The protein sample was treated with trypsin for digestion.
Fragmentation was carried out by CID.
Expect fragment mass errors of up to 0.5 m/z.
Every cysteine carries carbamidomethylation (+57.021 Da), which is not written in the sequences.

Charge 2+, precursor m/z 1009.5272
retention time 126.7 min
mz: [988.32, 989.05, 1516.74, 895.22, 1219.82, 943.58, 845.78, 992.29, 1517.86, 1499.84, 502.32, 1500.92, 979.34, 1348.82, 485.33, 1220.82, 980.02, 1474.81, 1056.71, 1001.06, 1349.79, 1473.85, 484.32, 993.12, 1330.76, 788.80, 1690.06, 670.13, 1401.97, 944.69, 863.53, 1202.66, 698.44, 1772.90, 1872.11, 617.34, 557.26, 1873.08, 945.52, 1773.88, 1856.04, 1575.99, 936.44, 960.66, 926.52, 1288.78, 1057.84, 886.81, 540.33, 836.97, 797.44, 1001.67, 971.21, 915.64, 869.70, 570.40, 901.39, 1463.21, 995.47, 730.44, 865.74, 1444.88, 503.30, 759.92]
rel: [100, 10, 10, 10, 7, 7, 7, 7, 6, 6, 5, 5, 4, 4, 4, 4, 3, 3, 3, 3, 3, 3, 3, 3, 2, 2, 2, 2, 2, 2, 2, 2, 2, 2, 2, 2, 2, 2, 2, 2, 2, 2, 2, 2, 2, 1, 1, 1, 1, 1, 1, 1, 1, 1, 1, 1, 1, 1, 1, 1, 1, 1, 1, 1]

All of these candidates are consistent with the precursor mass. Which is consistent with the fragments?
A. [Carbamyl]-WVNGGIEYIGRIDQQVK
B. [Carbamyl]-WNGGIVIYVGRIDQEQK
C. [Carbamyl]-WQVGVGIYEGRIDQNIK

Selected: A, [Carbamyl]-WVNGGIEYIGRIDQQVK. Matched b and y ions by option: 22 for A, 6 for B and 13 for C.

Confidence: 90%
Peak annotations: 502.32 -> y4, 617.34 -> y5, 730.44 -> y6, 943.58 -> y8, 1056.71 -> y9, 1219.82 -> y10, 1348.82 -> y11, 1690.06 -> y15, 845.78 -> y15²⁺, 895.22 -> y16²⁺, 1516.74 -> b13, 1772.90 -> b15, 484.32 -> y4-H2O, 485.33 -> y4-NH3, 1330.76 -> y11-H2O, 1499.84 -> b13-NH3, 503.30 -> y4+i, 944.69 -> y8+i, 1057.84 -> y9+i, 1220.82 -> y10+i, 1349.79 -> y11+i, 1517.86 -> b13+i, 1773.88 -> b15+i